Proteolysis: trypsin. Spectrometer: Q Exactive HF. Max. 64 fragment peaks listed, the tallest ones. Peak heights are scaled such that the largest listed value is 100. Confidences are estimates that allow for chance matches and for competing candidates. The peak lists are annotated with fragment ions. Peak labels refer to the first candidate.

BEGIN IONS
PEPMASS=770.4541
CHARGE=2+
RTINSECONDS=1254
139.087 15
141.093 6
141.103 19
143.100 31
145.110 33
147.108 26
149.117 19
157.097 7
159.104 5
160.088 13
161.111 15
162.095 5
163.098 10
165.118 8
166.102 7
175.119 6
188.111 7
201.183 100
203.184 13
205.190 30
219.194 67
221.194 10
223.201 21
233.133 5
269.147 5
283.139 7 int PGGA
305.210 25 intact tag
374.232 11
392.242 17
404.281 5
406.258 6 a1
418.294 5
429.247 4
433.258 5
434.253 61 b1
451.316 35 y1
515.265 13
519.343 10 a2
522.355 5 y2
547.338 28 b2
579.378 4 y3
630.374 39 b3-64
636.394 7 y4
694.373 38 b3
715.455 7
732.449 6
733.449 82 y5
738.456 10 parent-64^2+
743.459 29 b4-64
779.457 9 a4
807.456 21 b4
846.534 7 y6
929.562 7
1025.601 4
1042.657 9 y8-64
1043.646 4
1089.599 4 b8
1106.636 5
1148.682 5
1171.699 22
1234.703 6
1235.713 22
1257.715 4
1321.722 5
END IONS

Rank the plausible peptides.
[+304.2054]-ELM[+15.9949]IPGGAK[+304.2054]
Confidence: 99%